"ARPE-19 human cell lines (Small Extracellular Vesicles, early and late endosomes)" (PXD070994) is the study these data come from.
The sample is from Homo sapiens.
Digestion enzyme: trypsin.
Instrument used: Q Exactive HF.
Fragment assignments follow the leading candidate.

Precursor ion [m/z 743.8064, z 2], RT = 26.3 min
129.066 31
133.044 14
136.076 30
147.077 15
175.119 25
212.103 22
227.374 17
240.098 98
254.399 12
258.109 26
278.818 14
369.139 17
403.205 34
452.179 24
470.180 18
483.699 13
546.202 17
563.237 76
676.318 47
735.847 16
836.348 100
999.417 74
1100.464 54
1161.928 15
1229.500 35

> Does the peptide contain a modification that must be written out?
Yes, as follows: carbamidomethylation on C6 and carbamidomethylation on C8.

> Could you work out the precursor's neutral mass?
1485.598 Da, where the mass equals 2 times (m/z − 1.00728).

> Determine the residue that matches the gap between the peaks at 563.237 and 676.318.
Difference 113.081, in line with leucine or isoleucine (L/I) (residue mass 113.084).

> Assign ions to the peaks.
836.348 is y(7); 240.098 is b(2)-H2O; 563.237 is y(5); 999.417 is y(8); 1100.464 is y(9); 676.318 is y(6); 1229.500 is y(10); 403.205 is y(4); 136.076 is immonium Y; 258.109 is b(2); 175.119 is y(1); 369.139 is b(3)-H2O; 133.044 is immonium C(cam)

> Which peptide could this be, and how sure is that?
EQETYC(cam)IC(cam)GNGR
Confidence in the match: firm
Alternatives: nothing close

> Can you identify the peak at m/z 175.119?
That peak, m/z 175.119, is y(1): the last residue (R), charge 1+.

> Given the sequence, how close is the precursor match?
The deviation from the calculated m/z of 743.8061 is +0.4 ppm.

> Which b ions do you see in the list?
b2.